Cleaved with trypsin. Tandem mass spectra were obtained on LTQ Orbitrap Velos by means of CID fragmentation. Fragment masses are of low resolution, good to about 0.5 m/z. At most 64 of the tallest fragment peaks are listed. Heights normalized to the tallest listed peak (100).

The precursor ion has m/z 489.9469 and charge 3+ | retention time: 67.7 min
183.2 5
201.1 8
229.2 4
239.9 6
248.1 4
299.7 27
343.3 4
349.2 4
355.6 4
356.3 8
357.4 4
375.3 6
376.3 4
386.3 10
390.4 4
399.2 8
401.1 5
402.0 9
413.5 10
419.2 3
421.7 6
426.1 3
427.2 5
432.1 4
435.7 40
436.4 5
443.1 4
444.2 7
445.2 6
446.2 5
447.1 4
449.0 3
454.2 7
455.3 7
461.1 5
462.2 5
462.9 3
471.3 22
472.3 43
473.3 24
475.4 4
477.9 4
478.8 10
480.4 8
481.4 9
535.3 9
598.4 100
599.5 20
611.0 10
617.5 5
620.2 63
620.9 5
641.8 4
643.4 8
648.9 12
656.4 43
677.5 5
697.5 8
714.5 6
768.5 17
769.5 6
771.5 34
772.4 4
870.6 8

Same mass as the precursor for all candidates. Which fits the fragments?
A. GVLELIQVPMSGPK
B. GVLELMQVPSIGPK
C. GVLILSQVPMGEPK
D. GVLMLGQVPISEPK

Best fit: B

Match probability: 99%
Interpreted peaks: y6^2 299.7, b7^2 386.3, b4 399.2, y8^2 413.5, b8^2 435.7, y9^2 478.8, y10^2 535.3, y6 598.4, y6 iso1 599.5, b6 643.4, y12^2 656.4, y7 697.5, b7 771.5, b7 iso1 772.4, b8 870.6